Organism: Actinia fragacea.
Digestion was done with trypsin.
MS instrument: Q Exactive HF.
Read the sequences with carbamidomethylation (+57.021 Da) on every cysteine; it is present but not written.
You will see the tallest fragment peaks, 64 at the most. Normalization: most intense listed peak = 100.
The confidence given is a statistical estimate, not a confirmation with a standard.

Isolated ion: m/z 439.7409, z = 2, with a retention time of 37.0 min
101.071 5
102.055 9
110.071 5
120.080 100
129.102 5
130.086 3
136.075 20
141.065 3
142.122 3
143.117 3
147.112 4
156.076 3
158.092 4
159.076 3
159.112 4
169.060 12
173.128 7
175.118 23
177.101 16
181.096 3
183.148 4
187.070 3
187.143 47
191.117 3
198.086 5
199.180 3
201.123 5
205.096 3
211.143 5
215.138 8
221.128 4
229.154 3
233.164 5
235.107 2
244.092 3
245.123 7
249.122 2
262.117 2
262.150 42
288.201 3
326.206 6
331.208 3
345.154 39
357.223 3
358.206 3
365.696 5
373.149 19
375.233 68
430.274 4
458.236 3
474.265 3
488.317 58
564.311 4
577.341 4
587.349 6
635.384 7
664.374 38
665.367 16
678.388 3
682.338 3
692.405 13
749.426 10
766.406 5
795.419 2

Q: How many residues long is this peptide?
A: The peptide has 8 residues.

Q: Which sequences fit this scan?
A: EGGFLLSR [0.99]

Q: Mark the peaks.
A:
  175.118 y1
  262.150 y2
  375.233 y3
  488.317 y4
  635.384 y5
  692.405 y6
  749.426 y7
  187.070 b2
  244.092 b3
  158.092 y1-NH3
  245.123 y2-NH3
  357.223 y3-H2O
  358.206 y3-NH3
  169.060 b2-H2O
  373.149 b4-H2O
  102.055 a1
  159.076 a2
  173.128 LS-CO internal
  177.101 GF-CO internal
  201.123 LS internal
  205.096 GF internal
  262.117 GGF internal
  120.080 immonium F

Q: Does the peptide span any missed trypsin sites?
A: Missed sites: 0.